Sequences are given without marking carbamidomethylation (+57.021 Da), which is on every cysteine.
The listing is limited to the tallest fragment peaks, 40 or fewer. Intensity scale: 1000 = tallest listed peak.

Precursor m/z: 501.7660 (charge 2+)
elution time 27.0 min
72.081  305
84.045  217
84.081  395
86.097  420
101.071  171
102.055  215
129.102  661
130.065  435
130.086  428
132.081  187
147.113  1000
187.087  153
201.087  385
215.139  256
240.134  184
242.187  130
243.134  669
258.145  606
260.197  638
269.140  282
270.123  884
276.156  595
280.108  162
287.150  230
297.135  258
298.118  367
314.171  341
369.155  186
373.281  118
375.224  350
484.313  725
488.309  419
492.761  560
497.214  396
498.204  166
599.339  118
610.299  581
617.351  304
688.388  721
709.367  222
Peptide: QWAELVEK
ID confidence: very high
Mods: none | Calculated monoisotopic mass: 1001.5182 Da | Mass error: -0.7 ppm | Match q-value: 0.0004 | Residues the ladder does not order: Q1-W2
Labelled peaks: 147.11 is y1; 276.16 is y2; 375.22 is y3; 488.31 is y4; 617.35 is y5; 688.39 is y6; 129.10 is y1-H2O; 130.09 is y1-NH3; 258.15 is y2-H2O; 599.34 is y5-H2O; 297.14 is b2-H2O; 298.12 is b2-NH3; 369.16 is b3-NH3; 497.21 is b4-H2O; 610.30 is b5-H2O; 709.37 is b6-H2O; 101.07 is a1; 287.15 is a2; 492.76 is parent-H2O++; 201.09 is internal AE; 215.14 is internal EL-CO; 243.13 is internal EL; 314.17 is internal AEL; 72.08 is imm V; 84.05 is imm E-H2O; 84.08 is imm K-NH3; 86.10 is imm L/I; 102.06 is imm E

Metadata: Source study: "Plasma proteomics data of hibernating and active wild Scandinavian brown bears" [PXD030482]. The sample derives from Ursus arctos arctos. Recorded for this sample: material: blood plasma (EDTA); extract: 50K MWCO filter permeate. The digestion used trypsin. Spectra from Q Exactive HF, fragmentation method HCD.